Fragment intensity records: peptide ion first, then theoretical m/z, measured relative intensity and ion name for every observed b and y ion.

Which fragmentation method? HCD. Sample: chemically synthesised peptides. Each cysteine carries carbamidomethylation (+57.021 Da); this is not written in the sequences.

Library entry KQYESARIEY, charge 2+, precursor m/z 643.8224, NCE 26
pk 182.08 4 (y1), pk 257.16 7 (b2), pk 420.22 4 (b3)
pk 432.22 2 (b7^2), pk 488.76 2 (b8^2), pk 553.29 22 (b9^2)
pk 579.77 3 (y9^2), pk 580.31 4 (y4), pk 651.35 5 (y5)
pk 738.38 19 (y6), pk 863.44 2 (b7), pk 867.42 21 (y7)
pk 976.52 2 (b8), pk 1030.48 100 (y8), pk 1105.56 2 (b9)
pk 1158.54 55 (y9)

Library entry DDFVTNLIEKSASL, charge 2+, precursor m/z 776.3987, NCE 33
pk 132.10 29 (y1), pk 219.13 63 (y2), pk 231.06 28 (b2)
pk 378.13 100 (b3), pk 477.20 23 (b4), pk 505.30 34 (y5)
pk 578.25 15 (b5), pk 634.34 33 (y6), pk 747.42 30 (y7)
pk 805.37 21 (b7), pk 860.51 12 (y8), pk 918.46 6 (b8)
pk 974.55 16 (y9), pk 1075.60 31 (y10), pk 1174.67 7 (y11)
pk 1262.63 6 (b11)

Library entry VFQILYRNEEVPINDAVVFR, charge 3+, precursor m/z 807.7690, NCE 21
pk 247.14 5 (b2), pk 322.19 2 (y2), pk 375.20 10 (b3)
pk 421.26 4 (y3), pk 488.29 6 (b4), pk 515.79 100 (y9^2)
pk 520.32 2 (y4), pk 565.32 8 (y10^2), pk 582.31 5 (b9^2)
pk 591.36 4 (y5), pk 601.37 6 (b5), pk 646.84 41 (b10^2)
pk 696.37 20 (b11^2), pk 706.39 3 (y6), pk 744.90 3 (b12^2)
pk 764.43 2 (b6), pk 820.43 12 (y7), pk 829.44 3 (y14^2)
pk 910.97 9 (y15^2), pk 920.54 2 (b7), pk 933.52 4 (y8)
pk 967.51 9 (y16^2), pk 1024.05 9 (y17^2), pk 1030.57 71 (y9)
pk 1088.08 6 (y18^2), pk 1129.64 4 (y10), pk 1163.62 1 (b9)
pk 1292.66 15 (b10), pk 1391.73 35 (b11)

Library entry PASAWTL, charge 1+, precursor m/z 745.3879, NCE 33
pk 169.10 24 (b2), pk 233.15 6 (y2), pk 256.13 47 (b3)
pk 327.17 100 (b4), pk 419.23 6 (y3), pk 513.25 32 (b5)
pk 614.29 20 (b6)